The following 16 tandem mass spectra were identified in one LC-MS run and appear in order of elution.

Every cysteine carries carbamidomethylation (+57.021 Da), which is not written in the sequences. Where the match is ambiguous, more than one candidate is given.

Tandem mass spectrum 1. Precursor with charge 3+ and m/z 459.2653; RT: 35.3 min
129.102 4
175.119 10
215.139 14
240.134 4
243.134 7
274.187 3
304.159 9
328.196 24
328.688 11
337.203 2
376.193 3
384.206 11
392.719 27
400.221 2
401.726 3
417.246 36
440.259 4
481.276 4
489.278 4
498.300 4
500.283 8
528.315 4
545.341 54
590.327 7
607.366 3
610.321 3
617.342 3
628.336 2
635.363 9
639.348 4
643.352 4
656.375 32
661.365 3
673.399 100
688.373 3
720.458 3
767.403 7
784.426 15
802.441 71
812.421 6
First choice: LLRDHLQPEVR
Estimated confidence: probable
Backbone bonds with an ion: 6 of 10 | Taxon: Chlamydomonas reinhardtii | Order taken from the database: L1-D4, P8-E9
Peak annotations: 175.119 y1, 274.187 y2, 481.276 b4-NH3, 498.300 b4, 500.283 y4, 607.366 a5, 628.336 y5, 635.363 b5

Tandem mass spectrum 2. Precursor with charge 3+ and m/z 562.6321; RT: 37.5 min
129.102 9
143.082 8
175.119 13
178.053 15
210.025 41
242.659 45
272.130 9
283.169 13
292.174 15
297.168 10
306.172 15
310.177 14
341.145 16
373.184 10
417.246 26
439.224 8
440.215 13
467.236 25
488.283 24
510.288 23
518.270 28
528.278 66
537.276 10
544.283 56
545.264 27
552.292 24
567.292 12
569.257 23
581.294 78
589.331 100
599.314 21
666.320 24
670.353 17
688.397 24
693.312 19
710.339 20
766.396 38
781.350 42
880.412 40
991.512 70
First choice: AAEAQKAAEGAVTAAQAK
Estimated confidence: probable
Backbone bonds with an ion: 7 of 17 | Taxon: Chlamydomonas reinhardtii | Order taken from the database: E3-K6, A8-A11, A15-K18
Peak annotations: 129.102 y1-H2O, 143.082 b2, 417.246 y4, 488.283 y5, 589.331 y6, 599.314 b6, 670.353 b7, 688.397 y7

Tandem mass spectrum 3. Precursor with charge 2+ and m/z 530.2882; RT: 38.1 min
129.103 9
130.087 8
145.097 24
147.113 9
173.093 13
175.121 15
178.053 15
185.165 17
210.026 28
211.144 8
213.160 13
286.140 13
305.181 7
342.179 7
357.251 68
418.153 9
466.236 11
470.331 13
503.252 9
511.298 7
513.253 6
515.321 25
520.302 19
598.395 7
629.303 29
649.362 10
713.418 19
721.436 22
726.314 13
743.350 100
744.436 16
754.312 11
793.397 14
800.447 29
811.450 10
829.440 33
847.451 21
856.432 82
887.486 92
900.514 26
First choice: TASSDQLPLK
Estimated confidence: confident
Backbone bonds with an ion: 7 of 9 | Taxon: Chlamydomonas reinhardtii | Order taken from the database: T1-A2, P8-L9
Peak annotations: 129.103 y1-H2O, 130.087 y1-NH3, 145.097 a2, 147.113 y1, 173.093 b2, 357.251 y3, 470.331 y4, 598.395 y5, 713.418 y6, 800.447 y7, 887.486 y8

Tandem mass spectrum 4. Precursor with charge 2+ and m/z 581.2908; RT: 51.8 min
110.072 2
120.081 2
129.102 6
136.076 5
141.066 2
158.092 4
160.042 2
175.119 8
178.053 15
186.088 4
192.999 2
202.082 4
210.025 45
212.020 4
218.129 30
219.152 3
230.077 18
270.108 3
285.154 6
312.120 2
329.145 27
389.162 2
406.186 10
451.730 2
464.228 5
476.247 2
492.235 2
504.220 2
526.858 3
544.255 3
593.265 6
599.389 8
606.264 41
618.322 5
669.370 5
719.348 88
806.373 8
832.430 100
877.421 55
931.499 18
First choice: NDVILAEACR with an M+1 precursor
Estimated confidence: probable
Backbone bonds with an ion: 6 of 9 | Order taken from the database: N1-D2, A6-E7, A8-C9
Peak annotations: 158.092 y1-NH3, 175.119 y1, 202.082 a2, 230.077 b2, 312.120 b3-NH3, 329.145 b3, 389.162 y3-NH3, 406.186 y3, 606.264 y5, 719.348 y6, 832.430 y7, 931.499 y8
Probable co-eluting peptide: NAVANVEASMR, charge 2, m/z 581.29; its peaks: 186.088 b2, 285.154 b3, 464.228 y4, 593.265 y5, 877.421 y8

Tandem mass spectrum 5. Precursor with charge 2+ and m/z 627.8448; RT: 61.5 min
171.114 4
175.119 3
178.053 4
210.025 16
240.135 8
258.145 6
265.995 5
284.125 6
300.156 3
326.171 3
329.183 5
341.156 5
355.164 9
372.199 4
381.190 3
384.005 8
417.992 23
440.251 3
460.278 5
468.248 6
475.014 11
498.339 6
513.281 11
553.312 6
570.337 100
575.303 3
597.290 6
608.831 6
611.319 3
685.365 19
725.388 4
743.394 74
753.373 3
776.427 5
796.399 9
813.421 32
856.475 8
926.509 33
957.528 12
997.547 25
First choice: GTVALQDPINAR
Estimated confidence: probable
Backbone bonds with an ion: 5 of 11 | Order taken from the database: G1-V3, Q6-D7, P8-A11
Peak annotations: 175.119 y1, 240.135 b3-H2O, 258.145 b3, 326.171 int(DPI), 329.183 b4, 553.312 y5-NH3, 570.337 y5, 796.399 y7-NH3, 813.421 y7, 926.509 y8, 997.547 y9
Probable co-eluting peptide: VAETLPADALEK, charge 2, m/z 628.84; its peaks: 171.114 b2, 300.156 b3, 460.278 y4, 575.303 y5, 743.394 y7, 856.475 y8, 957.528 y9

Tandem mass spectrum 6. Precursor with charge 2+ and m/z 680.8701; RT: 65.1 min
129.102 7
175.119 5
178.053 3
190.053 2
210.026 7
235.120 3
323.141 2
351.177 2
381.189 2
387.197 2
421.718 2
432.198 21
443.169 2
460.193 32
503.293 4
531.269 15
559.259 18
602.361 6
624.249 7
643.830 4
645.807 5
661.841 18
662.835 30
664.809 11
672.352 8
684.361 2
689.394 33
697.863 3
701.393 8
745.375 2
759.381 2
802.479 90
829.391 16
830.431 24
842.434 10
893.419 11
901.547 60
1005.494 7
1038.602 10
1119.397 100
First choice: (pyro)-QNPHVISVVTQR
Estimated confidence: confident
Backbone bonds with an ion: 7 of 11 | Taxon: Chlamydomonas reinhardtii | Order taken from the database: Q1-P3, V9-Q11
Peak annotations: 175.119 y1, 235.120 int(PH), 323.141 b3, 387.197 y3-NH3, 432.198 a4, 443.169 b4-NH3, 460.193 b4, 503.293 y4, 531.269 a5, 559.259 b5, 602.361 y5, 672.352 b6, 689.394 y6, 759.381 b7, 802.479 y7, 901.547 y8, 1038.602 y9

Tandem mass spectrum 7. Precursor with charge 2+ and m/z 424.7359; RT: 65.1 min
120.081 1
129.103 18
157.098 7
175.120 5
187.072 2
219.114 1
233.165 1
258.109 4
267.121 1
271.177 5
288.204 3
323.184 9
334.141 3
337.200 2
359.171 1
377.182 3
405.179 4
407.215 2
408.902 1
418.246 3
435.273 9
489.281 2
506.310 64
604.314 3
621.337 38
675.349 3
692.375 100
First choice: GVADAFIR
Estimated confidence: confident
Backbone bonds with an ion: 6 of 7 | Taxon: Chlamydomonas reinhardtii | Order taken from the database: G1-V2
Peak annotations: 120.081 immonium F, 129.103 a2, 157.098 b2, 175.120 y1, 187.072 int(AD), 219.114 int(AF), 258.109 int(ADA), 271.177 y2-NH3, 288.204 y2, 334.141 int(DAF), 405.179 int(ADAF), 418.246 y3-NH3, 435.273 y3, 489.281 y4-NH3, 506.310 y4, 604.314 y5-NH3, 621.337 y5, 675.349 y6-NH3, 692.375 y6

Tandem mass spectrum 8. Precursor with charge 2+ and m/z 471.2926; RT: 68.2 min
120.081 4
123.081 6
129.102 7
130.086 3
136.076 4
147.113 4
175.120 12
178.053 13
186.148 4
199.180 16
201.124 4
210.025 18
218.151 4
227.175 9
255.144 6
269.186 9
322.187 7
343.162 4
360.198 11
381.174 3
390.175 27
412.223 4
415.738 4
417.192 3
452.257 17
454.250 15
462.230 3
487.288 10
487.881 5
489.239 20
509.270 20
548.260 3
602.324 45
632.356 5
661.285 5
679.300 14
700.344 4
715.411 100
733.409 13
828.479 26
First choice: ILLLEQGR
Estimated confidence: confident
Backbone bonds with an ion: 6 of 7 | Order taken from the database: Q6-G7
Peak annotations: 175.120 y1, 199.180 a2, 227.175 b2, 360.198 y3, 489.239 y4, 602.324 y5, 715.411 y6, 828.479 y7

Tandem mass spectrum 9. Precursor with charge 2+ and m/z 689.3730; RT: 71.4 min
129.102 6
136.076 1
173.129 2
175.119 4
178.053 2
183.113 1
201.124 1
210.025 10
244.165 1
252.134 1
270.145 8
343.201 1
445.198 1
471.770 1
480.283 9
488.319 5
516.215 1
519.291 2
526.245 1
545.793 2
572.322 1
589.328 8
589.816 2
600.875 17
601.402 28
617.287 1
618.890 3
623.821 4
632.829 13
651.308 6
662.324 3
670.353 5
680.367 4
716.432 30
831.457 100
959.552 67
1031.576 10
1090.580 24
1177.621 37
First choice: LSSMKDDLTVLR
Estimated confidence: confident
Backbone bonds with an ion: 9 of 11 | Taxon: Chlamydomonas reinhardtii | Order taken from the database: T9-L11
Peak annotations: 173.129 a2, 175.119 y1, 183.113 b2-H2O, 201.124 b2, 270.145 b3-H2O, 471.770 y8-NH3(2+), 480.283 y8(2+), 488.319 y4, 545.793 y9(2+), 601.402 y5, 623.821 y11-H2O(2+), 632.829 y11(2+), 662.324 b6, 680.367 prec-H2O(2+), 716.432 y6, 831.457 y7, 959.552 y8, 1090.580 y9, 1177.621 y10

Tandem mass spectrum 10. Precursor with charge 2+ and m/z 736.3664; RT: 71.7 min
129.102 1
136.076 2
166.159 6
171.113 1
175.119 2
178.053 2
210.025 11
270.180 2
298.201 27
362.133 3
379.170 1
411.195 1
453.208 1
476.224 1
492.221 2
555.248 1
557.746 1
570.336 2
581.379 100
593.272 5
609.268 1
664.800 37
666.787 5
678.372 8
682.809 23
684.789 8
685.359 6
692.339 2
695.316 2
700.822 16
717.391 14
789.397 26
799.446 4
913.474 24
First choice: GLVYSYPVTCAGGK
Estimated confidence: probable
Backbone bonds with an ion: 6 of 13 | Order taken from the database: G1-L2, Y4-Y6, C10-K14
Peak annotations: 129.102 y1-H2O, 136.076 immonium Y, 171.113 b2, 270.180 b3, 492.221 y5, 593.272 y6, 692.339 y7, 789.397 y8

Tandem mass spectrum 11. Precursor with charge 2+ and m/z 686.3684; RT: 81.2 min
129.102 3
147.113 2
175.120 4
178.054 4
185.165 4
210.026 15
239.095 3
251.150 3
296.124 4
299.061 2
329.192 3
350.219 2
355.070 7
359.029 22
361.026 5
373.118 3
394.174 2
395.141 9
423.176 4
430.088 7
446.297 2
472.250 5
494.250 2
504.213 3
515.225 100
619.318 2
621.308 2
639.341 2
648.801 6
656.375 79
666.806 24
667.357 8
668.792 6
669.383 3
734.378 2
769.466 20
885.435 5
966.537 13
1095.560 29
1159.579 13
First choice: VLENM(ox)LPAALER
Estimated confidence: probable
Backbone bonds with an ion: 4 of 11 | Taxon: Chlamydomonas reinhardtii | Order taken from the database: V1-L2, E3-M5, P7-E11
Peak annotations: 175.120 y1, 185.165 a2, 504.213 int(LENM(ox)), 639.341 y6-NH3, 656.375 y6, 769.466 y7, 966.537 y9-CH4SO, 1159.579 y10

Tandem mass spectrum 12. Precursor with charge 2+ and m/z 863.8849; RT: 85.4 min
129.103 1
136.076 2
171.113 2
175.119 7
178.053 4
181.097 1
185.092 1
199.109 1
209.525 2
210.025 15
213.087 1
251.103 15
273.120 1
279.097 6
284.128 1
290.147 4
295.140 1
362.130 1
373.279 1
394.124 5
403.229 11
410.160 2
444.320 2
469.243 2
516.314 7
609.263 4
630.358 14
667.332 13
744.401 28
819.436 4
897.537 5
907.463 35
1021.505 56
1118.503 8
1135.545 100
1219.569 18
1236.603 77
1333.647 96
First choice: DYDPTNNYNNLLDR
Estimated confidence: confident
Backbone bonds with an ion: 12 of 13 | Taxon: Chlamydomonas reinhardtii | Order taken from the database: D1-Y2
Peak annotations: 136.076 immonium Y, 171.113 int(PT-CO), 175.119 y1, 181.097 int(PT-H2O), 185.092 int(DP-CO), 199.109 int(PT), 213.087 int(DP), 251.103 a2, 273.120 y2-NH3, 279.097 b2, 290.147 y2, 394.124 b3, 403.229 y3, 516.314 y4, 630.358 y5, 667.332 y11(2+), 744.401 y6, 907.463 y7, 1021.505 y8, 1135.545 y9, 1219.569 y10-NH3, 1236.603 y10, 1333.647 y11

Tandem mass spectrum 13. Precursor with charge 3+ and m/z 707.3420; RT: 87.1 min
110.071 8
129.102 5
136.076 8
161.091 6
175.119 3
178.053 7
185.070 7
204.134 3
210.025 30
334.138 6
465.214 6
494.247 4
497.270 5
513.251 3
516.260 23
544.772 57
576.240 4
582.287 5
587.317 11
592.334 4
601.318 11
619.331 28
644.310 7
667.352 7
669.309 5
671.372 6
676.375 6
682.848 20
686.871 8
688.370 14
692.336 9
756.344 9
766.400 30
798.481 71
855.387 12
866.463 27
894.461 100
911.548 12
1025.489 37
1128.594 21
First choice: RLWYFQHGLYYQGGM(ox)GK
Estimated confidence: confident
Backbone bonds with an ion: 9 of 16 | Taxon: Chlamydomonas reinhardtii | Order taken from the database: R1-Y4, Y11-Q12, G13-M15, G16-K17
Peak annotations: 110.071 immonium H, 129.102 y1-H2O, 136.076 immonium Y, 204.134 y2, 334.138 y3-NH3, 465.214 y5, 516.260 b7(2+), 544.772 b8(2+), 576.240 y6-NH3, 601.318 b9(2+), 619.331 b4, 669.309 y12-NH3(2+), 682.848 b10(2+), 692.336 y7-CH4SO, 756.344 y7, 766.400 b5, 866.463 a6, 894.461 b6

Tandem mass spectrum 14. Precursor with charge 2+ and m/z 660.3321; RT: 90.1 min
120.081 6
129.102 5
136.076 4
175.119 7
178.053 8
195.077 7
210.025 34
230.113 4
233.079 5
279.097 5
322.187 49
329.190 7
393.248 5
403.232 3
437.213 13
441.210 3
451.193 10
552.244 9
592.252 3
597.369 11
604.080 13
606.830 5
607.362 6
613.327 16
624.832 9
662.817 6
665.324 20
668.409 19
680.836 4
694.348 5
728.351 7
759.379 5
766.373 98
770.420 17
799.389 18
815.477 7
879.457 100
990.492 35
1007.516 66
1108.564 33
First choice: NPTQITLDDFR
Estimated confidence: confident
Backbone bonds with an ion: 9 of 10 | Taxon: Chlamydomonas reinhardtii | Order taken from the database: N1-P2
Peak annotations: 120.081 immonium F, 175.119 y1, 195.077 b2-NH3, 230.113 int(TQ), 322.187 y2, 437.213 y3, 441.210 b4, 552.244 y4, 665.324 y5, 766.373 y6, 879.457 y7, 990.492 y8-NH3, 1007.516 y8, 1108.564 y9

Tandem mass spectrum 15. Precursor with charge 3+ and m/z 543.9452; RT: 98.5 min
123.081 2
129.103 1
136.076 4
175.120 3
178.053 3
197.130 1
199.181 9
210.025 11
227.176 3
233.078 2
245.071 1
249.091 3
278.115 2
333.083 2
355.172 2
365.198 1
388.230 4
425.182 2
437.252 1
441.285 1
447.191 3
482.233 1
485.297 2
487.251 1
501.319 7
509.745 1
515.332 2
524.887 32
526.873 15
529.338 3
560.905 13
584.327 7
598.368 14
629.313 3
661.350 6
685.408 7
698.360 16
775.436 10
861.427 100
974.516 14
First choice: GGAEPAYDALSPLAAAR
Estimated confidence: probable
Backbone bonds with an ion: 5 of 16 | Taxon: Chlamydomonas reinhardtii | Order taken from the database: G1-L10
Peak annotations: 136.076 immonium Y, 175.120 y1, 388.230 y4, 501.319 y5, 598.368 y6, 685.408 y7

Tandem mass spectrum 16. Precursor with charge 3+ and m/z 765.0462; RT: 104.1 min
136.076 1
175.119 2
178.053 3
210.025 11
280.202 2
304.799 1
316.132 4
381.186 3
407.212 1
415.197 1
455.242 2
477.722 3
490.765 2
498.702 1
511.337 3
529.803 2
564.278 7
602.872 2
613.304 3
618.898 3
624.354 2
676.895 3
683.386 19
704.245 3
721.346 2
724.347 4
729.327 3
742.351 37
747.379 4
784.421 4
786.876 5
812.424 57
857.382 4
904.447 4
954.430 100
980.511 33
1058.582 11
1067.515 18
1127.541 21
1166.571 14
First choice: RQILGDEPAM(ox)VLPDERQFY
Estimated confidence: confident
Backbone bonds with an ion: 11 of 18 | Taxon: Chlamydomonas reinhardtii | Order taken from the database: R1-L4, G5-D6, R16-Y19
Peak annotations: 136.076 immonium Y, 316.132 int(PAM(ox)), 415.197 int(PAM(ox)V), 455.242 b8(2+), 477.722 y7(2+), 490.765 b9(2+), 511.337 b4, 564.278 b10(2+), 613.304 y4, 683.386 b6, 724.347 y5-H2O, 742.351 y5, 812.424 b7, 857.382 y6, 954.430 y7, 980.511 b9, 1067.515 y8, 1127.541 b10, 1166.571 y9

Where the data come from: The sample material stems from Chlamydomonas reinhardtii. Experimental condition: material: isolated lipid droplets; treatment: nitrogen starvation; genotype: wild type. Enzymatic digestion was performed using trypsin. The instrument was Q Exactive HF.